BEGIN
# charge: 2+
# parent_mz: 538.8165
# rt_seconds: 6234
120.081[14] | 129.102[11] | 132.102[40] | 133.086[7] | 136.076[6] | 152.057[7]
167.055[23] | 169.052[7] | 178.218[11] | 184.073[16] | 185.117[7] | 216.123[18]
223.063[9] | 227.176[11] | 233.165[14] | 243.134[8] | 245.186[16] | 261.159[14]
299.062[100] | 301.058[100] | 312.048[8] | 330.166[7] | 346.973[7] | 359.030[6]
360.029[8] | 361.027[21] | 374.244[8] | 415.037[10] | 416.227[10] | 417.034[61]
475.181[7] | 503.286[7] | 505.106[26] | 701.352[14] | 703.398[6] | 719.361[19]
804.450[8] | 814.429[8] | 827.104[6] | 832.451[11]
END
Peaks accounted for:
* 132.102 = y1+ +L
* 245.186 = y2+ +L
* 261.159 = b2+ +FL
* 374.244 = b3+ +L
* 503.286 = b4+ +E
* 719.361 = b6+ +SE
* 832.451 = b7+ +L
* 227.176 = y2-H2O+
* 701.352 = b6-H2O+
* 814.429 = b7-H2O+
* 233.165 = a2+
* 804.450 = a7+
* 330.166 = internal LES
* 120.081 = Imm-F
Best hit: FLLESELLL (very high, 99%)
Calculated mass: 1075.6165 Da; Error: +1.8 ppm; Intensity explained: 27%; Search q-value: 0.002; From protein: Zinc finger and BTB domain-containing protein 47 (ZBTB47, Q9UFB7); Location: 472-480; Protein's organism: Homo sapiens; Observed mass: 1075.618 Da

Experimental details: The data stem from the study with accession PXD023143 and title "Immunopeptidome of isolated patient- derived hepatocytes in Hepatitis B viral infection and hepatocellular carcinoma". Sample origin: Homo sapiens. Experimental condition: extract: HLA-I bound peptides (immunoprecipitation). No enzymatic digestion preceded the measurement of these peptides. Fragmentation: HCD; instrument: Orbitrap Fusion Lumos.